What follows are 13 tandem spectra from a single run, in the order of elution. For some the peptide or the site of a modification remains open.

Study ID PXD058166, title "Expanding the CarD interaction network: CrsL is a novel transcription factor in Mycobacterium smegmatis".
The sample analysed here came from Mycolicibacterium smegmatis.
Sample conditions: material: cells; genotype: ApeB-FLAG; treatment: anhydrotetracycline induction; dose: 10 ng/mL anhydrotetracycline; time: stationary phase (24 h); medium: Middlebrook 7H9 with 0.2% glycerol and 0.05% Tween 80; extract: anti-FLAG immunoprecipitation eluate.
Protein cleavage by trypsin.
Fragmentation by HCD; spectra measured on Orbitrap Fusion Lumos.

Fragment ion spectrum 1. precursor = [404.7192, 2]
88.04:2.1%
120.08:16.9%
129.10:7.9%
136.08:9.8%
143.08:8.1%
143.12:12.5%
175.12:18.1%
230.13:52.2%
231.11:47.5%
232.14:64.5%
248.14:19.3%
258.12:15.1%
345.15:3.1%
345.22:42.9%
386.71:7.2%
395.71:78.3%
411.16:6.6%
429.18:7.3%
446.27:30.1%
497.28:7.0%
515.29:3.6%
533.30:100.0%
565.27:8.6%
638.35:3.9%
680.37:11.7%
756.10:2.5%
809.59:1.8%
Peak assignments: 120.08 = immonium F, 175.12 = y1, 232.14 = y2, 248.14 = a2, 258.12 = b2-H2O, 345.15 = b3-H2O, 345.22 = y3, 395.71 = prec-H2O^2, 446.27 = y4, 515.29 = y5-H2O, 533.30 = y5, 680.37 = y6
Shortlist:
#1 QFSTIGR (near certain)
Molecular formula: C35H57N11O11

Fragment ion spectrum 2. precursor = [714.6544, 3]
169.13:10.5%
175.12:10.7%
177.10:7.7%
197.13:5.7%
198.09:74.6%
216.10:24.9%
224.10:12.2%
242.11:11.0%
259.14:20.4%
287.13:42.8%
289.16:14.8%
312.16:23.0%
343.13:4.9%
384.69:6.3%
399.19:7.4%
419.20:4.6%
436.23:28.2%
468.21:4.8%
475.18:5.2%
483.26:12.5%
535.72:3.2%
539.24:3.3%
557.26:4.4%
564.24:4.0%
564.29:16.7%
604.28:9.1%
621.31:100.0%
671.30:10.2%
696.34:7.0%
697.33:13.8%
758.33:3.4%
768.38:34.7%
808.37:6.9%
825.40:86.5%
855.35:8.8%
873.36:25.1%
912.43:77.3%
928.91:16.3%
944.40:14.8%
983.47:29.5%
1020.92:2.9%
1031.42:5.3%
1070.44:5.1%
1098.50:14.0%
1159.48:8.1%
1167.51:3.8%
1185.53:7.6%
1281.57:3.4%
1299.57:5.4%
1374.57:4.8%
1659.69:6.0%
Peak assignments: 169.13 = internal-PV-CO, 175.12 = y1, 197.13 = internal-PV, 198.09 = b3-H2O, 216.10 = b3, 259.14 = a4, 287.13 = b4, 289.16 = y2, 312.16 = internal-PVD, 384.69 = y6^2, 399.19 = internal-PVDS, 419.20 = y3-NH3, 436.23 = y3, 483.26 = b6, 557.26 = internal-PVDSSA, 564.29 = y4, 604.28 = y5-NH3, 621.31 = y5, 768.38 = y6, 808.37 = y7-NH3, 825.40 = y7, 912.43 = y8, 983.47 = y9, 1098.50 = y10, 1159.48 = b13, 1167.51 = y11-H2O, 1185.53 = y11, 1299.57 = y12, 1374.57 = b16, 1659.69 = y16
Shortlist:
#1 GSAAPVDSSANSDASGFGQFNR (near certain)
Molecular formula: C88H132N28O35
Source protein: Cell wall synthesis protein Wag31 (wag31, A0R006)

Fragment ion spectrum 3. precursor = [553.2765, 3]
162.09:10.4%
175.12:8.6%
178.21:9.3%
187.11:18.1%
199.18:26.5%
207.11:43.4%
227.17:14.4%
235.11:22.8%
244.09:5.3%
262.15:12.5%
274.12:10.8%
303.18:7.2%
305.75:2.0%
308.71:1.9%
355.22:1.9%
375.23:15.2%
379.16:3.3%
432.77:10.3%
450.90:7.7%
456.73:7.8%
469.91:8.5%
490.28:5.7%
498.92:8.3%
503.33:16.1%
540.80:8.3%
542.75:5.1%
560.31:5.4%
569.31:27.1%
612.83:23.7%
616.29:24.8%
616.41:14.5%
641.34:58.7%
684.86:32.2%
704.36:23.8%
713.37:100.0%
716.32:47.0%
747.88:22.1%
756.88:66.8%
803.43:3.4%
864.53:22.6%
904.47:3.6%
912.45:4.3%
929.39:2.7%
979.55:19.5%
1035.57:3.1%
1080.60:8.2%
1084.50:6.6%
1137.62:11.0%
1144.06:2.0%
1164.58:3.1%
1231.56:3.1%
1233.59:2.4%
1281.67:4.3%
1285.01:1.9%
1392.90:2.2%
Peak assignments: 175.12 = y1, 199.18 = a2, 227.17 = b2, 303.18 = y2, 456.73 = y7^2, 542.75 = y9^2, 616.29 = y10^2, 716.32 = y12^2, 912.45 = y7, 1084.50 = y9, 1231.56 = y10
Shortlist:
#1 ILAEFGDHLTEEQR (very likely)
Molecular formula: C72H112N20O25
Source protein: Isocitrate dehydrogenase [NADP] (MSMEG_1654, A0QSZ3)

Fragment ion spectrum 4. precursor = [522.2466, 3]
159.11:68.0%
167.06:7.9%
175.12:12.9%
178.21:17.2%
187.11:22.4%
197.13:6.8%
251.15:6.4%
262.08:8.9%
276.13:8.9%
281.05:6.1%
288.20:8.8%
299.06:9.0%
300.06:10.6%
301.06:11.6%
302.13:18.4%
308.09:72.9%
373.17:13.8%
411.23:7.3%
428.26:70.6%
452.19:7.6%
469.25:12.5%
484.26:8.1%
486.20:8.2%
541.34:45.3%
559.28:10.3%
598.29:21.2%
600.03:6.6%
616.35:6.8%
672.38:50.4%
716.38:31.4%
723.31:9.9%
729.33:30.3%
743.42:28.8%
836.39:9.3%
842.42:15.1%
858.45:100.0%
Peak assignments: 262.08 = b2, 469.25 = y4, 559.28 = y9^2, 598.29 = y5, 723.31 = b6, 729.33 = y6, 836.39 = b7, 842.42 = y7
Shortlist:
#1 M(+15.99)NSVFQIMEGHQK (very likely)
Molecular formula: C66H105N19O21S2
Probably mixed in: SVDAMIPVGR (2+), giving 175.12 = y1, 187.11 = b2, 302.13 = b3, 373.17 = b4, 428.26 = y4, 541.34 = y5, 672.38 = y6, 743.42 = y7, 858.45 = y8

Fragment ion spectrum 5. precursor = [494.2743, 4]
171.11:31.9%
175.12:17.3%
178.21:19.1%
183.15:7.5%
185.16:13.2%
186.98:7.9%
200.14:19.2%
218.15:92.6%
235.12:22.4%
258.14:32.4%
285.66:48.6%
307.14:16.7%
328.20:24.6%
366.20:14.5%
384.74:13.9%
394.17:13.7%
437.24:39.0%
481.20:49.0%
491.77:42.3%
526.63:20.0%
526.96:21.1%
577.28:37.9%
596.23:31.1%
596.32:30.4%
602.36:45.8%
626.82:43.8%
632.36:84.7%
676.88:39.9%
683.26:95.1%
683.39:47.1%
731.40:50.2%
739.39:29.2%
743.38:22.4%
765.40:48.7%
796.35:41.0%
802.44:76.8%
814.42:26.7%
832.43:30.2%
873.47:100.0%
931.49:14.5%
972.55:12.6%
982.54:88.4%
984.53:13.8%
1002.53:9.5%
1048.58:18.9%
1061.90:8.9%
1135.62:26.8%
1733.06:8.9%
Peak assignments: 171.11 = b2, 175.12 = y1, 366.20 = y6^2, 437.24 = y8^2, 526.63 = y16^3, 526.96 = y16^3 isotope, 602.36 = y5, 731.40 = y6, 802.44 = y7, 873.47 = y8, 972.55 = y9, 1002.53 = b11
Shortlist:
#1 GIEPHVIGGAAVAAELDAKR (very likely)
Molecular formula: C86H144N26O27
Source protein: 2,4-dienoyl-coA reductase (MSMEG_5124, A0R2I2)
Probably mixed in: C(+57.02)LKAPILSDSSC(+57.02)K (3+), giving 307.14 = y2, 394.17 = y3, 481.20 = y4, 596.23 = y5, 683.26 = y6, 683.39 = b6, 796.35 = y7

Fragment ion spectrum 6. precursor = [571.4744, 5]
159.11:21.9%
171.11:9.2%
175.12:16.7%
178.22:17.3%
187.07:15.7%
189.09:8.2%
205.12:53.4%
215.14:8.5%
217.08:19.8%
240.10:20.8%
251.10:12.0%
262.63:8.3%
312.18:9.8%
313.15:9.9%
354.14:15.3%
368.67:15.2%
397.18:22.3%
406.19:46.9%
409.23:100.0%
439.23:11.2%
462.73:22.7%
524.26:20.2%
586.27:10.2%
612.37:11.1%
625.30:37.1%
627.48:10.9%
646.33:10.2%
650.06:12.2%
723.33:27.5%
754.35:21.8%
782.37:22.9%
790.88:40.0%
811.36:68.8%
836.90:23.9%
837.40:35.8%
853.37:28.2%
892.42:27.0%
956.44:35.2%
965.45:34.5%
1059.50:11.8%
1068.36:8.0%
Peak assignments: 171.11 = internal-LG, 175.12 = y1, 187.07 = internal-GE, 189.09 = internal-TD-CO, 205.12 = y3^2, 215.14 = internal-LT, 217.08 = internal-TD, 240.10 = b2-H2O, 262.63 = y4^2, 312.18 = y2, 313.15 = y5^2, 354.14 = b3-H2O, 368.67 = y6-H2O^2, 397.18 = y7-H2O^2, 406.19 = y7^2, 409.23 = y3, 462.73 = y8^2, 524.26 = y4, 586.27 = y15^3, 625.30 = y5, 754.35 = y6, 790.88 = b13-H2O^2, 811.36 = y7, 853.37 = b7-H2O, 956.44 = b16-H2O^2, 965.45 = b16^2
Shortlist:
#1 EQNIRDDLLTRDEMAELGETDPHR (very likely)
Molecular formula: C116H189N37O45S
Source protein: Multisubunit Na+/H+ antiporter, G subunit (MSMEG_0843, A0QQQ8)

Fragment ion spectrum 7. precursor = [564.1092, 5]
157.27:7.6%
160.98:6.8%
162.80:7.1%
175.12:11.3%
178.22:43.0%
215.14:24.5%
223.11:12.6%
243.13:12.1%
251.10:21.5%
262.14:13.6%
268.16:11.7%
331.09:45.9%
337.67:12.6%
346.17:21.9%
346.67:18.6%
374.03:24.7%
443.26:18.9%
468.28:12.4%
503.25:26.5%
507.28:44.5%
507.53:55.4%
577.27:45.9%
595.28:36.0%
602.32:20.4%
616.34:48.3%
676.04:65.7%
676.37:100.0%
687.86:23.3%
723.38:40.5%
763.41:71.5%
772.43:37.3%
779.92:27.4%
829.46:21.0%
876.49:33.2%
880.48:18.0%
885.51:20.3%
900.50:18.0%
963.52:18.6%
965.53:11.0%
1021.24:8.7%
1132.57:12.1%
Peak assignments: 268.16 = internal-PGL, 337.67 = b7-H2O^2, 346.67 = b7^2, 468.28 = internal-PGLTV, 577.27 = b6-H2O, 595.28 = b6, 676.04 = y19^3, 676.37 = y19^3 isotope, 687.86 = y12^2, 723.38 = y13^2, 779.92 = y14^2, 829.46 = y15^2, 1132.57 = y9
Shortlist:
#1 EHAVASPVPGLTVIAGGKYTTYRVMAK (very likely)
Molecular formula: C127H206N34O36S

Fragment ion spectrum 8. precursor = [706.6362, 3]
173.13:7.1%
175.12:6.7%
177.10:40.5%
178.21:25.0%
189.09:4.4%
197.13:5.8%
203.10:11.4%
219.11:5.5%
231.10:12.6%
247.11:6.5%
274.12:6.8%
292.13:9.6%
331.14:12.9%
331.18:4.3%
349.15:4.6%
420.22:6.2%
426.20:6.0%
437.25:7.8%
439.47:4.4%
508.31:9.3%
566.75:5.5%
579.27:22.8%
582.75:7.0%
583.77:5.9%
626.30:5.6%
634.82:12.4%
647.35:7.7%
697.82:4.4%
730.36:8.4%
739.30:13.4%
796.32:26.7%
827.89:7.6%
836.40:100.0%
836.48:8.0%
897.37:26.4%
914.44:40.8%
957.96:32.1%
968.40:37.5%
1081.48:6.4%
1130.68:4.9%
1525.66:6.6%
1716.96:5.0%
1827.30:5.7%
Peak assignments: 175.12 = y1, 203.10 = a2, 231.10 = b2, 579.27 = y4, 739.30 = y5, 796.32 = y6, 897.37 = y7, 968.40 = y8, 1081.48 = y9
Shortlist:
#1 TEEAMDTASTIATGC(+57.02)PFC(+57.02)R (very likely)
Molecular formula: C85H136N24O33S3
Source protein: Iron-sulfur-binding reductase (MSMEI_0673, I7FE09)

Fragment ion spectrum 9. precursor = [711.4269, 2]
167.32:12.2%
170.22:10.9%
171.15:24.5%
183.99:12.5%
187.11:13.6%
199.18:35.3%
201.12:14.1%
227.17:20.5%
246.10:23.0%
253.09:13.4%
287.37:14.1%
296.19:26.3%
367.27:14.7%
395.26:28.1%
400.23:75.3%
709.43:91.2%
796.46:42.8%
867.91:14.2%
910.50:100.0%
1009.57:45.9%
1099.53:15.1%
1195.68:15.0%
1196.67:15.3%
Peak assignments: 187.11 = internal-SV, 199.18 = a2, 201.12 = internal-LS, 227.17 = b2, 296.19 = b3-H2O, 395.26 = b4-H2O, 400.23 = y4, 709.43 = y7, 796.46 = y8, 910.50 = y9, 1009.57 = y10, 1195.68 = y12
Shortlist:
#1 LLSVVNSPIVPAGR (very likely)
Molecular formula: C64H112N18O18
Source protein: Channel-forming protein (MSMEI_3657, I7GC18)

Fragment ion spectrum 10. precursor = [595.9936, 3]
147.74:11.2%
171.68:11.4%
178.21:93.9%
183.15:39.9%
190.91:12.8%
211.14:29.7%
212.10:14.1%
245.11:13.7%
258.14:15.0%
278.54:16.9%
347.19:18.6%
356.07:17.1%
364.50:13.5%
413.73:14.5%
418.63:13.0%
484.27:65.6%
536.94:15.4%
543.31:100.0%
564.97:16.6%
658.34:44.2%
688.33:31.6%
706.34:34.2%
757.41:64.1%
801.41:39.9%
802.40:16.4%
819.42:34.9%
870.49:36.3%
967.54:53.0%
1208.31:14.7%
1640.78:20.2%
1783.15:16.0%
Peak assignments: 183.15 = internal-LP-CO, 211.14 = internal-LP, 258.14 = a3, 347.19 = y3, 484.27 = y9^2, 543.31 = y5, 658.34 = y6, 688.33 = b7-H2O, 706.34 = b7, 757.41 = y7, 801.41 = b8-H2O, 819.42 = b8, 870.49 = y8, 967.54 = y9
Shortlist:
#1 SPTYIGSLPLVDPVAEK (very likely)
Molecular formula: C82H132N18O26
Source protein: FAD-containing monooxygenase EthA (ethA, A0R665)

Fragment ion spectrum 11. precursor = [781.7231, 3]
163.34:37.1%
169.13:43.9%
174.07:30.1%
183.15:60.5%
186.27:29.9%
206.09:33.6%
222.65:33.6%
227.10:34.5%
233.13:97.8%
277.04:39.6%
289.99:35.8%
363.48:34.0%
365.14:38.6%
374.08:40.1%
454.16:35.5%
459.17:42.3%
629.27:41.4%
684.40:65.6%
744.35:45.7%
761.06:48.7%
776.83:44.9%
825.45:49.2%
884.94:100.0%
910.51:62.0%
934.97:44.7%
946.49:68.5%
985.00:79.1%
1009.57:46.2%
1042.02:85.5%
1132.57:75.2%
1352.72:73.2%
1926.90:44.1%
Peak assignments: 233.13 = a2, 684.40 = y6, 884.94 = y15^2, 946.49 = y8, 985.00 = y17^2, 1042.02 = y18^2, 1132.57 = y9
Shortlist:
#1 M(+15.99)LNTVNGQISHWFDTLPTPR (very likely)
Molecular formula: C104H159N29O31S
Source protein: FAD dependent oxidoreductase (MSMEI_6299, I7FN36)

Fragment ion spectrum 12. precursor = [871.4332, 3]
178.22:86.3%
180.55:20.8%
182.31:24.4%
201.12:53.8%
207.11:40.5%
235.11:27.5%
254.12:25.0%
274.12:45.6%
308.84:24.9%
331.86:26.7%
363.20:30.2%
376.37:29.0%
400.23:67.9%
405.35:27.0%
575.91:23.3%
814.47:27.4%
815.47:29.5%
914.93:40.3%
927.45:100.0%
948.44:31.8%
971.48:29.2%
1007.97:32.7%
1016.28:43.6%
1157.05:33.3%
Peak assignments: 201.12 = b2, 400.23 = y3, 914.93 = y15^2, 971.48 = y16^2, 1157.05 = y19^2
Shortlist:
#1 SLVDQQLSLIDELERNEDDPQR (toss-up)

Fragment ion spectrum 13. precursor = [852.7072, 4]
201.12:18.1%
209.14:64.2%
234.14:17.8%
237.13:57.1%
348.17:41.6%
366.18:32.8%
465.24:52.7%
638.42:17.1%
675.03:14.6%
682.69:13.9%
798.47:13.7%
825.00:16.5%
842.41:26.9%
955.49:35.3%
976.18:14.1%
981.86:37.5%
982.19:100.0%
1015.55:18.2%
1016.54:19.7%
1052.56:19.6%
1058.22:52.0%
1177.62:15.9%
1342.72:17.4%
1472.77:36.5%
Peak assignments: 209.14 = a2, 234.14 = y2, 237.13 = b2, 348.17 = b3-H2O, 366.18 = b3, 465.24 = b4, 842.41 = y7, 955.49 = y8, 981.86 = y26^3, 982.19 = y26^3 isotope, 1177.62 = b21^2
Shortlist:
#1 HVEVPYAATIIDRIEVFDSVVVIHRADESK (toss-up)